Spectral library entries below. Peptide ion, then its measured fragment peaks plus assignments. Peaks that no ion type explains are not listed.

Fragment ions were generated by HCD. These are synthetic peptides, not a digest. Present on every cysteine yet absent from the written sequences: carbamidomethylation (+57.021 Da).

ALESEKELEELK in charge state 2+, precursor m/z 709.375
[129.103, 45] y1-H2O,[130.087, 25] y1-NH3,[147.113, 38] y1,[157.134, 100] a2,[185.129, 53] b2
[189.087, 4] int ES-CO,[199.072, 7] int ES-H2O,[215.139, 10] int LE-CO,[217.082, 6] int ES,[240.134, 11] int EK-H2O
[242.187, 5] y2-H2O,[243.134, 14] int LE,[258.145, 5] int EK,[259.093, 7] int EE,[260.197, 34] y2
[314.171, 9] b3,[345.178, 3] int SEK,[354.166, 4] int ELE-H2O,[371.229, 15] y3-H2O,[372.178, 12] int ELE
[383.193, 4] b4-H2O,[389.240, 8] y3,[401.204, 4] b4,[444.756, 4] y7^2,[474.220, 8] int ESEK
[500.272, 11] y4-H2O,[512.236, 3] b5-H2O,[518.283, 11] y4,[530.246, 3] b5,[552.794, 8] y9^2
[608.310, 8] y10-H2O^2,[617.314, 6] y10^2,[631.367, 15] y5,[673.857, 4] y11^2,[742.399, 8] y6-H2O
[760.410, 14] y6,[769.374, 4] b7-H2O,[787.384, 7] b7,[888.506, 12] y7,[900.468, 4] b8
[1017.547, 5] y8,[1029.510, 4] b9,[1104.581, 13] y9,[1215.613, 4] y10-H2O,[1233.622, 9] y10
Match confidence: 99%

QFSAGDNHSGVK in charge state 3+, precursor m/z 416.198
[110.072, 29] immonium H,[120.081, 68] immonium F,[129.103, 56] y1-H2O,[130.087, 55] y1-NH3,[131.082, 67] int SA-CO
[147.113, 57] y1,[159.077, 28] int SA,[246.182, 7] y2,[248.140, 24] a2,[252.109, 7] int NH
[258.124, 21] b2-H2O,[259.107, 19] b2-NH3,[264.151, 11] y5^2,[303.203, 14] y3,[312.659, 9] y6-NH3^2
[321.172, 28] y6^2,[345.157, 8] b3-H2O,[346.140, 17] b3-NH3,[378.686, 14] y7^2,[390.235, 47] y4
[396.163, 11] int NHSG,[398.190, 13] y8-H2O^2,[398.685, 16] y8-NH3^2,[407.197, 100] y8^2,[410.195, 20] precursor-H2O^3
[420.175, 12] b8-H2O^2,[433.710, 6] y9-H2O^2,[434.203, 9] b4,[442.715, 51] y9^2,[463.691, 11] b9-H2O^2
[473.215, 7] b5-H2O,[477.230, 6] y10-H2O^2,[477.721, 7] y10-NH3^2,[486.231, 27] y10^2,[492.203, 21] b10-H2O^2
[527.295, 19] y5,[588.241, 20] b6-H2O,[641.341, 17] y6,[702.284, 18] b7-H2O,[756.364, 8] y7
[796.364, 7] y8-NH3,[813.386, 40] y8,[884.423, 7] y9
Match confidence: 99%

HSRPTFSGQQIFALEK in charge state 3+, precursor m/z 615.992
[110.071, 14] immonium H,[120.081, 4] immonium F,[129.102, 6] y1-H2O,[130.086, 5] y1-NH3,[147.113, 16] y1
[215.139, 3] int LE-CO,[243.135, 6] int LE,[258.145, 9] y2-H2O,[276.156, 12] y2,[363.689, 4] b6^2
[389.241, 7] y3,[407.205, 6] b7^2,[435.715, 6] b8^2,[460.277, 8] y4,[490.739, 4] b9-H2O^2
[499.743, 23] b9^2,[554.769, 5] b10-H2O^2,[563.773, 41] b10^2,[607.346, 23] y5,[609.989, 58] precursor-H2O^3
[610.321, 100] precursor-NH3^3,[611.808, 4] b11-NH3^2,[620.314, 32] b11^2,[685.340, 3] b12-NH3^2,[693.852, 14] b12^2
[694.352, 14] b12^2 M+1,[726.368, 3] b6,[729.367, 27] b13^2,[785.909, 10] b14^2,[786.412, 11] b14^2 M+1
[811.435, 3] y14^2,[813.398, 3] b7,[831.467, 4] y7-NH3,[848.489, 16] y7,[850.431, 11] b15^2
[854.955, 23] y15^2,[870.416, 7] b8,[998.474, 6] b9,[1033.569, 4] y9
Match confidence: 99%

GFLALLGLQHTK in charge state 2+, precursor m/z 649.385
[120.081, 7] immonium F,[147.113, 4] y1,[157.134, 6] int LA-CO,[177.102, 27] a2,[185.129, 12] int LA
[205.097, 43] b2,[239.114, 5] int HT,[242.150, 3] int LQ,[248.161, 9] y2,[261.160, 2] int FL
[298.213, 10] int LAL,[318.181, 82] b3,[332.197, 3] int FLA,[355.234, 5] int ALLG,[361.224, 13] a4
[367.210, 9] y3-H2O,[385.220, 28] y3,[389.218, 58] b4,[398.738, 5] y7^2,[436.231, 6] int GLQH
[455.279, 7] y8^2,[474.308, 20] a5,[490.798, 9] y9^2,[495.268, 6] y4-H2O,[496.253, 7] y4-NH3
[502.303, 27] b5,[513.277, 10] y4,[547.340, 7] y10^2,[587.394, 5] a6,[615.388, 4] b6
[626.362, 11] y5,[640.379, 3] precursor-H2O^2,[640.881, 3] precursor-H2O^2 M+1,[665.374, 11] y6-H2O,[672.409, 3] b7
[683.384, 100] y6,[778.458, 9] y7-H2O,[796.468, 75] y7,[891.542, 5] y8-H2O,[909.552, 45] y8
[962.577, 4] y9-H2O,[980.589, 41] y9,[1093.673, 8] y10
Match confidence: 99%